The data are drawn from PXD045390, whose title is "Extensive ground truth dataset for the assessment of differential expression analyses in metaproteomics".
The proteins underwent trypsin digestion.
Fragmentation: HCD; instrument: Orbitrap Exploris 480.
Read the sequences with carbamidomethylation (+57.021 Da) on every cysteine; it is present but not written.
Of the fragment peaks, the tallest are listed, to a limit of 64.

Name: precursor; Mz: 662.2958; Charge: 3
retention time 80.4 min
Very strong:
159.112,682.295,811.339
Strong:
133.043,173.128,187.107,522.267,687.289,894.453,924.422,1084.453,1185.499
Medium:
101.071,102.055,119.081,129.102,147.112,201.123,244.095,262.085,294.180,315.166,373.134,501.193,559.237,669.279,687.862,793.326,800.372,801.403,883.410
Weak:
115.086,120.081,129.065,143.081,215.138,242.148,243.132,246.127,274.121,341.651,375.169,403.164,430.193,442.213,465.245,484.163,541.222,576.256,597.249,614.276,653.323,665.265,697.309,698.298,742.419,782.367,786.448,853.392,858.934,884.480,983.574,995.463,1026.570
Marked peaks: 147.112 = y1 +K; 294.180 = y2 +F; 465.245 = y4 +GN; 522.267 = y5 +G; 682.295 = y6 +C; 341.651 = y6^2; 811.339 = y7 +E; 924.422 = y8 +L; 1084.453 = y9 +C; 1185.499 = y10 +T; 187.107 = b2 +SV; 315.166 = b3 +Q; 430.193 = b4 +D; 559.237 = b5 +E; 687.289 = b6 +Q; 800.372 = b7 +I; 129.102 = y1-18; 665.265 = y6-17; 793.326 = y7-18; 541.222 = b5-18; 669.279 = b6-18; 782.367 = b7-18; 883.410 = b8-18; 159.112 = a2; 215.138 = int(IT); 242.148 = int(QI); 243.132 = int(LE); 246.127 = int(CL-28); 262.085 = int(TC); 274.121 = int(CL); 373.134 = int(QDE); 375.169 = int(ITC); 403.164 = int(CLE); 501.193 = int(QDEQ); 101.071 = imm Q; 102.055 = imm E; 120.081 = imm F; 133.043 = imm C(cam)
Leading candidate: SVQDEQITCLECGGNFK [0.99]
Modified residues: only the fixed ones | Elemental formula: C81H129N23O31S2 | Monoisotopic mass: 1983.8666 Da | Error: -0.5 ppm | Explained intensity: 75% | Bonds covered: 14 of 16 | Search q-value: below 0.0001 | Precursor neutral mass: 1983.866 Da | Order taken from the database: S1-V2, G14-N15